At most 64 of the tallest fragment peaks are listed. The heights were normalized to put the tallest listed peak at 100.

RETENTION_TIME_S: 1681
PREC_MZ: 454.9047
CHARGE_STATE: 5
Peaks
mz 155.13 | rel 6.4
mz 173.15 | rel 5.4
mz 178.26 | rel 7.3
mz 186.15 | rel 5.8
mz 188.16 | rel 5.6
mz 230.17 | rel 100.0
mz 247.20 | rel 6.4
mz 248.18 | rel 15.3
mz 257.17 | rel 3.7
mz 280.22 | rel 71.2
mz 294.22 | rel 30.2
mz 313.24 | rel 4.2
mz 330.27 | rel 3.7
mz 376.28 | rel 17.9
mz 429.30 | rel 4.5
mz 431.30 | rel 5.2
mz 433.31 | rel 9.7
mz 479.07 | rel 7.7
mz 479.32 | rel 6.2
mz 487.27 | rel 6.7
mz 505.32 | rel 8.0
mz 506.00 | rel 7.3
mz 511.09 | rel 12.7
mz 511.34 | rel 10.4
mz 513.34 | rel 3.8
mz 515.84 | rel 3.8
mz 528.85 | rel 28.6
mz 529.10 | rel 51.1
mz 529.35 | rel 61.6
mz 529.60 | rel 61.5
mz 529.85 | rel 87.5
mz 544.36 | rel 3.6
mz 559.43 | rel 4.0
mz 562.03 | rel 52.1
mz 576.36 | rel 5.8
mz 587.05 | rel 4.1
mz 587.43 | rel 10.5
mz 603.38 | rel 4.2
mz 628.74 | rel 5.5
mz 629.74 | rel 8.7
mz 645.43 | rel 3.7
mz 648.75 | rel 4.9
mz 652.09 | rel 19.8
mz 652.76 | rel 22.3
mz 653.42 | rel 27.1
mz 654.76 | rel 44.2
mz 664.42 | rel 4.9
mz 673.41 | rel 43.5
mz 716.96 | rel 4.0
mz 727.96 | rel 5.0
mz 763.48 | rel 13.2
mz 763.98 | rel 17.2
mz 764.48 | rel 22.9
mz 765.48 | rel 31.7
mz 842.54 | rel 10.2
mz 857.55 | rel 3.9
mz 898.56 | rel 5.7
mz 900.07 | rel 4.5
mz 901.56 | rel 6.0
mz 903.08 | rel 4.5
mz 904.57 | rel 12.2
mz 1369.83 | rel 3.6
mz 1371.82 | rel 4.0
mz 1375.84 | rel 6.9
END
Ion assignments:
230.17,whole tag
294.22,b1^2+
376.28,y1
505.32,y2
506.00,y8^3+
515.84,y5^2+
559.43,a1
562.03,y10^3+
576.36,y3
587.43,b1
673.41,y4
842.54,y10^2+
ID: (+229.16)-K(+229.16)PAAGK(+229.16)K(+229.16)PAEK(+229.16) (confidence 0.99)
Modifications: a TMT 6/10/11-plex tag on the N-terminus, a TMT 6/10/11-plex tag on K1, a TMT 6/10/11-plex tag on K6, a TMT 6/10/11-plex tag on K7 and a TMT 6/10/11-plex tag on K11
Molecular formula: C90[13C]20H189N20[15N]5O24
Monoisotopic mass: 2269.4860 Da
Cleavages seen: 7 of 10
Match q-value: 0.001
Measured neutral mass: 2269.487 Da

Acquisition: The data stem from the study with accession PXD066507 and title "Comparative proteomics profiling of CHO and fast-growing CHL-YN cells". The sample was taken from Cricetulus griseus. Experimental condition: tmt channels: CHO-K1-IgG cells, CHL-YN-IgG cells, lung tissue (triplicates); fraction: 24. Proteolytic enzyme: trypsin. Which instrument and fragmentation? Orbitrap Fusion Lumos and HCD.